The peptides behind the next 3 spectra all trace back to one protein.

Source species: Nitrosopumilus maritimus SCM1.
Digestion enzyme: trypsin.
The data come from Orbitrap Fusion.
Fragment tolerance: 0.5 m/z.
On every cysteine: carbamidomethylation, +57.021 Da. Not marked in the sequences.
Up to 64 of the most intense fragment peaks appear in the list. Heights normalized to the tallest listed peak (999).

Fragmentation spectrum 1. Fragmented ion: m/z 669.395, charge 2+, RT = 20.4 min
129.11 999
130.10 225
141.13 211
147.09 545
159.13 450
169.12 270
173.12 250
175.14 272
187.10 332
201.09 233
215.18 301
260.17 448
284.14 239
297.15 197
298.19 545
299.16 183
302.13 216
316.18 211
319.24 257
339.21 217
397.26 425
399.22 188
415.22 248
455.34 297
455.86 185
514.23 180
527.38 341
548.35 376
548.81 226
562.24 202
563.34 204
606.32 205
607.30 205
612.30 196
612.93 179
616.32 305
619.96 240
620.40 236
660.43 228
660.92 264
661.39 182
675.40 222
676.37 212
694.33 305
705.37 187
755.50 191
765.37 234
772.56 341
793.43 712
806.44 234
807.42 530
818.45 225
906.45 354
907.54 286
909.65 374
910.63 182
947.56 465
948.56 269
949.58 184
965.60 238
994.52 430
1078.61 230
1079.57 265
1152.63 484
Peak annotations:
  147.09 y1 +K
  260.17 y2 +L
  772.56 y7
  909.65 y8 +H
  455.34 y8^2
  619.96 y11^2 +SEL
  187.10 b2 +VS
  316.18 b3 +E
  694.33 b6 +LHQ
  765.37 b7 +A
  965.60 b9 +SI
  1078.61 b10 +I
  129.11 y1-H2O
  755.50 y7-NH3
  169.12 b2-H2O
  298.19 b3-H2O
  548.35 b5-H2O
  159.13 a2
  660.43 precursor-H2O^2
  910.63 y8 M+1
Rank 1: VSELHQASIILK
Estimated probability: 99%

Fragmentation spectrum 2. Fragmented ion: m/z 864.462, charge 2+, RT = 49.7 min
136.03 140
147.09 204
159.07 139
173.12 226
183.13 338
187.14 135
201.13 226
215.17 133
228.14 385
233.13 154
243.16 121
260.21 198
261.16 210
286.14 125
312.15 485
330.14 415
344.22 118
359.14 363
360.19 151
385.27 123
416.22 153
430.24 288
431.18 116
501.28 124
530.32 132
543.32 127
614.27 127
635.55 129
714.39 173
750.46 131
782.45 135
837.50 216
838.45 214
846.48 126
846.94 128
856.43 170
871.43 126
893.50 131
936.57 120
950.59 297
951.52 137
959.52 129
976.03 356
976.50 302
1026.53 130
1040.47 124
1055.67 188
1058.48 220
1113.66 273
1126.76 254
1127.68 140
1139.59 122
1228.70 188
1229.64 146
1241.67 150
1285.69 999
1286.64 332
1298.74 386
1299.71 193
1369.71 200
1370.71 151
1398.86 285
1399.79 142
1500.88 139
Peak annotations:
  147.09 y1 +K
  260.21 y2 +L
  359.14 y3 +V
  635.55 y5 +YL
  750.46 y6 +D
  837.50 y7 +S
  950.59 y8 +L
  1113.66 y9 +Y
  1228.70 y10 +D
  1285.69 y11 +G
  1398.86 y12 +I
  201.13 b2 +VT
  330.14 b3 +E
  1369.71 b12
  243.16 y2-NH3
  183.13 b2-H2O
  312.15 b3-H2O
  173.12 a2
  136.03 imm Y
  951.52 y8 M+1
  1229.64 y10 M+1
  1286.64 y11 M+1
  1370.71 b12 M+1
  1399.79 y12 M+1
Rank 1: VTEIGDYLSDYLVLK
Estimated probability: 99%

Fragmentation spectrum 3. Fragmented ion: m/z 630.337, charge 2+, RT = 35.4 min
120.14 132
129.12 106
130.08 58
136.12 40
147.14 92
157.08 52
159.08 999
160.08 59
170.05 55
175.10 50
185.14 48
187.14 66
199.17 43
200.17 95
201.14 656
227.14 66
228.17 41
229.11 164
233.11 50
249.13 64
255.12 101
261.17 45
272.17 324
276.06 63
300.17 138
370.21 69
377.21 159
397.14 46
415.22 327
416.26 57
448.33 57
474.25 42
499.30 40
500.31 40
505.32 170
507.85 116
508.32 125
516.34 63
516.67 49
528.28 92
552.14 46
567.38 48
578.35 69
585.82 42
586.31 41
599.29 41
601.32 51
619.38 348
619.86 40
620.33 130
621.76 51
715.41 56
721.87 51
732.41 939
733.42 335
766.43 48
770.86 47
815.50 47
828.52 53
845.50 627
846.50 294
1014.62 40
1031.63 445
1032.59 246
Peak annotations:
  147.14 y1 +K
  276.06 y2 +E
  377.21 y3 +T
  448.33 y4 +A
  505.32 y5 +G
  619.38 y6 +N
  732.41 y7 +L
  845.50 y8 +I
  1031.63 y9 +W
  516.34 y9^2
  229.11 b2 +DI
  415.22 b3 +W
  528.28 b4 +I
  129.12 y1-H2O
  601.32 y6-H2O
  715.41 y7-NH3
  828.52 y8-NH3
  1014.62 y9-NH3
  397.14 b3-H2O
  201.14 a2
  500.31 a4
  159.08 imm W
  416.26 b3 M+1
  733.42 y7 M+1
  846.50 y8 M+1
  1032.59 y9 M+1
Rank 1: DIWILNGATEK
Estimated probability: 99%

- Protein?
  Uncharacterized protein (Nmar_0630, A9A397).

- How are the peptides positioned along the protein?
  VSELHQASIILK (346-357), VTEIGDYLSDYLVLK (700-714), DIWILNGATEK (729-739).

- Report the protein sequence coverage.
  Coverage by residue: 38 of 970 (4%).